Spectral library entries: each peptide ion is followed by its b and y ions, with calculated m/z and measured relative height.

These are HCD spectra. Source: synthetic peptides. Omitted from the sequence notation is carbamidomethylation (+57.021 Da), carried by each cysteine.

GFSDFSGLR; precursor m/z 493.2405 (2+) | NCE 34
175.119, 16 y1 / 288.203, 24 y2 / 292.129, 1 b3 / 347.680, 1 y6++ /
407.156, 5 b4 / 554.225, 2 b5 / 694.352, 100 y6

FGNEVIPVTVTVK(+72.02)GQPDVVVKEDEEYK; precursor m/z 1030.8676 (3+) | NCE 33
147.113, 15 y1 / 205.097, 10 b2 / 310.176, 15 y2 / 319.140, 35 b3 /
439.219, 7 y3 / 448.183, 56 b4 / 547.251, 35 b5 / 568.261, 10 y4 /
660.335, 12 b6 / 683.288, 11 y5 / 725.359, 7 y12++ / 812.331, 16 y6 /
917.957, 7 y15++ / 940.426, 36 y7 / 1018.015, 7 y17++ / 1039.494, 27 y8 /
1067.549, 6 y18++ / 1118.073, 5 y19++ / 1138.563, 23 y9 / 1216.134, 35 y21++ /
1237.631, 17 y10 / 1272.676, 5 y22++ / 1449.711, 100 y12 / 1577.769, 8 y13 /
1634.791, 46 y14 / 1834.907, 25 y15 / 1933.975, 7 y16

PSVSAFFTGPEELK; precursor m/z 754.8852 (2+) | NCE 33
147.113, 100 y1 / 185.092, 52 b2 / 260.197, 13 y2 / 284.160, 17 b3 /
615.335, 21 y5 / 662.843, 17 y12++ / 672.356, 22 y6 / 773.404, 38 y7 /
920.472, 32 y8 / 1067.541, 38 y9 / 1138.578, 16 y10 / 1225.610, 39 y11 /
1324.678, 20 y12 / 1362.658, 17 b13 / 1411.710, 16 y13

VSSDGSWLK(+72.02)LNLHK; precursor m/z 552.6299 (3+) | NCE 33
147.113, 43 y1 / 187.108, 39 b2 / 284.172, 35 y2 / 397.256, 11 y3 /
469.295, 11 y7++ / 511.299, 36 y4 / 562.335, 10 y8++ / 605.851, 9 y9++ /
624.383, 48 y5 / 634.362, 24 y10++ / 691.875, 10 y11++ / 719.299, 5 b7 /
735.391, 11 y12++ / 778.907, 18 y13++ / 824.499, 100 y6 / 832.384, 5 b8 /
937.583, 79 y7 / 1123.662, 31 y8 / 1210.694, 11 y9 / 1267.716, 14 y10 /
1382.743, 6 y11

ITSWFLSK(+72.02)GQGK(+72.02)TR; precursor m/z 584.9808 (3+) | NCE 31
175.119, 100 y1 / 215.139, 50 b2 / 276.167, 23 y2 / 302.171, 13 b3 /
359.696, 4 y6++ / 459.754, 4 y7++ / 488.250, 9 b4 / 503.270, 7 y8++ /
518.279, 1 b8++ / 533.304, 63 y4 / 610.819, 13 b10++ / 633.346, 3 y10++ /
635.319, 10 b5 / 639.330, 13 b11++ / 661.363, 39 y5 / 718.384, 94 y6 /
726.386, 4 y11++ / 739.388, 4 b12++ / 748.403, 11 b6 / 769.902, 17 y12++ /
820.426, 4 y13++ / 835.435, 2 b7 / 918.500, 11 y7 / 1005.532, 14 y8 /
1118.616, 6 y9

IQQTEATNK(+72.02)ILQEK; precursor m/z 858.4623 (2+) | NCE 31
147.113, 34 y1 / 242.150, 100 b2 / 276.155, 36 y2 / 370.208, 24 b3 /
404.214, 26 y3 / 471.256, 6 b4 / 517.298, 29 y4 / 600.299, 5 b5 /
630.382, 14 y5 / 772.384, 4 b7 / 830.498, 11 y6 / 886.427, 4 b8 /
1045.589, 24 y8 / 1086.543, 10 b9 / 1116.626, 12 y9 / 1245.668, 24 y10 /
1346.716, 27 y11 / 1474.775, 13 y12

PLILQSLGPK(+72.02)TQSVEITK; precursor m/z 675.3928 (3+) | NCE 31
147.113, 63 y1 / 211.144, 100 b2 / 248.160, 49 y2 / 295.181, 5 y5++ /
324.228, 70 b3 / 361.245, 21 y3 / 402.727, 6 y7++ / 437.312, 28 b4 /
490.287, 37 y4 / 560.342, 2 b10++ / 565.371, 48 b5 / 589.356, 32 y5 /
601.835, 81 y10++ / 630.346, 49 y11++ / 652.403, 37 b6 / 674.895, 35 b12++ /
765.487, 14 b7 / 767.946, 8 b14++ / 804.446, 60 y7 / 822.508, 17 b8 /
905.494, 58 y8 / 1105.610, 40 y9 / 1119.677, 13 b10 / 1202.663, 17 y10 /
1259.684, 22 y11 / 1372.768, 7 y12

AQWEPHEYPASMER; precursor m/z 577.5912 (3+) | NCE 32
175.119, 21 y1 / 200.103, 65 b2 / 304.162, 2 y2 / 345.666, 13 y6++ /
375.172, 1 b6++ / 386.182, 2 b3 / 435.202, 2 y3 / 439.693, 5 b7++ /
515.225, 1 b4 / 522.234, 18 y4 / 560.248, 67 y9++ / 569.751, 1 b9++ /
593.271, 14 y5 / 608.774, 100 y10++ / 673.296, 3 y11++ / 690.324, 79 y6 /
714.306, 1 b12++ / 766.335, 23 y12++ / 853.387, 34 y7 / 878.379, 2 b7 /
982.430, 37 y8 / 1119.489, 14 y9 / 1216.542, 7 y10 / 1345.584, 1 y11

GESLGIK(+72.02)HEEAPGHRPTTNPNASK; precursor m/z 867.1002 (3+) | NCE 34
147.113, 37 y1 / 187.071, 51 b2 / 234.145, 86 y2 / 274.103, 69 b3 /
305.182, 47 y3 / 444.209, 17 b5 / 516.278, 38 y5 / 688.855, 18 y13++ /
724.374, 25 y14++ / 788.895, 27 y15++ / 853.416, 29 y16++ / 894.468, 24 b8 /
921.946, 100 y17++ / 1022.004, 65 y18++ / 1023.511, 35 b9 / 1042.511, 59 b19++ /
1078.546, 25 y19++ / 1107.057, 29 y20++ / 1148.059, 28 b21++ / 1376.703, 23 y13